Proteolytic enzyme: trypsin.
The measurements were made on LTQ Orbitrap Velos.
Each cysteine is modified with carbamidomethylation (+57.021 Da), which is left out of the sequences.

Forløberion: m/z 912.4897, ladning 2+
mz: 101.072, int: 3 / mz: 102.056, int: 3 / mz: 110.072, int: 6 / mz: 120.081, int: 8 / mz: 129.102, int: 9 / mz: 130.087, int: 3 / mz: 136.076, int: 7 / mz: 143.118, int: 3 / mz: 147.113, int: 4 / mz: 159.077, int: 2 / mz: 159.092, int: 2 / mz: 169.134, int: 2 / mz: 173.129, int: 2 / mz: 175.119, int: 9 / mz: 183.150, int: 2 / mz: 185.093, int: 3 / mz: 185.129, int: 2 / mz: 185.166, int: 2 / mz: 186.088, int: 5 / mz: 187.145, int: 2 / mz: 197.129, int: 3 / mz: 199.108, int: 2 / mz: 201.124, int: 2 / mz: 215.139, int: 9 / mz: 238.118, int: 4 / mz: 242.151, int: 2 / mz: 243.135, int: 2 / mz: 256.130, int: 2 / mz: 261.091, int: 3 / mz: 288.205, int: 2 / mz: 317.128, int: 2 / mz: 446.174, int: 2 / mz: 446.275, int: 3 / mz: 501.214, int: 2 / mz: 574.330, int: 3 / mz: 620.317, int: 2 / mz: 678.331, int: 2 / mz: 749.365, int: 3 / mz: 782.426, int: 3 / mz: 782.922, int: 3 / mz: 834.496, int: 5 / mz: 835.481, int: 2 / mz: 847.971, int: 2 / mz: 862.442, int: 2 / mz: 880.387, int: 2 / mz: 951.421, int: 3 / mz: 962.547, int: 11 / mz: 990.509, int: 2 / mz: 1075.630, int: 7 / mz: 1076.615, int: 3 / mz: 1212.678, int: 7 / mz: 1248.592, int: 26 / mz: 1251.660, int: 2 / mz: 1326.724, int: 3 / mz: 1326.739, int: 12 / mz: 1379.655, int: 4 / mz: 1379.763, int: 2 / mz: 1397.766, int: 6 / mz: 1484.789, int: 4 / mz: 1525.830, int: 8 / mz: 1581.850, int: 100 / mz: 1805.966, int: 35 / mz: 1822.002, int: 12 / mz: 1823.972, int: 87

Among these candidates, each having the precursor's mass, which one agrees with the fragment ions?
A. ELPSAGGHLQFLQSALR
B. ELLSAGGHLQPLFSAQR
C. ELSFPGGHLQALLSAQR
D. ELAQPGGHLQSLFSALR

Answer: A
Matching the b and y ions to the spectrum gives 17 for A, 4 for B, 5 for C and 6 for D.

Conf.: 99%
Assigned peaks: 1581.850 y15; 1823.972 precursor; 962.547 y8; 175.119 y1; 215.139 a2; 120.081 imm(F); 1212.678 y10; 1075.630 y9; 110.072 imm(H); 1397.766 y13; 186.088 internal AGG; 834.496 y7; 1484.789 y14; 238.118 internal PSA-H2O; 574.330 y5; 1326.724 y12; 782.922 y15-NH3²⁺; 101.072 imm(Q); 102.056 a1; 782.426 y15-H2O²⁺; 446.275 y4; 185.093 internal PS; 749.365 b8; 1379.763 y13-H2O; 847.971 y16²⁺; 288.205 y2; 243.135 b2; 185.129 internal AL; 242.151 internal LQ; 256.130 internal PSA; 862.442 b9; 159.077 internal SA; 990.509 b10